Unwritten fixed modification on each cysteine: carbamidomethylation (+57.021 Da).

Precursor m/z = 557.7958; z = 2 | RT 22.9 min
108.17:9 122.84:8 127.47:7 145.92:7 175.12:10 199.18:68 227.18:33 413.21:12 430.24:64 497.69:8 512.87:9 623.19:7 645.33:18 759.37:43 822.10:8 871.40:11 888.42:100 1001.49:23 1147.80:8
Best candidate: ILENSQPGTR (secure, 99%)
Modifications: none; Calculated monoisotopic mass: 1113.5778 Da; Intensity explained: 84%; Cleavages seen: 6 of 9; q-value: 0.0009; Neutral mass: 1113.577 Da; Residues the ladder does not order: S5-Q6, P7-T9
What each peak is: 175.12 -> y1 | 199.18 -> a2 | 227.18 -> b2 | 413.21 -> y4-NH3 | 430.24 -> y4 | 645.33 -> y6 | 759.37 -> y7 | 871.40 -> y8-NH3 | 888.42 -> y8 | 1001.49 -> y9

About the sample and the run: Species listed for the study: Mus musculus and Rattus norvegicus. Sample details: genotype: T178B knockdown (shRNA); treatment: affinity purification with anti-PTPRS; method: Q Exactive HF-X, HCD top25. Enzyme: trypsin.